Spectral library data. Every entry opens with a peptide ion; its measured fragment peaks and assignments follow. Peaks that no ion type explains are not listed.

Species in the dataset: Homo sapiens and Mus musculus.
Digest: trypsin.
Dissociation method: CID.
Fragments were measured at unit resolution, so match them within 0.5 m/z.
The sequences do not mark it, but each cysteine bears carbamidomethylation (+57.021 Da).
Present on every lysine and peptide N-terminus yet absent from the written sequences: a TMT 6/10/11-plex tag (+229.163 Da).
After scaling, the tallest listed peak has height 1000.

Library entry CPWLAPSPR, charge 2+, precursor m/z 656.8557
[362.2, 225] = a1
[390.1, 412] = b1
[391.1, 56] = b1+i
[439.2, 42] = y4-NH3
[456.2, 85] = y4
[647.7, 261] = parent-H2O^2
[758.4, 44] = a4
[786.3, 126] = b4
[857.4, 224] = b5
[858.2, 86] = b5+i
[923.6, 1000] = y8
[1041.4, 118] = b7
[1042.5, 35] = b7+i
Confidence in the match: near certain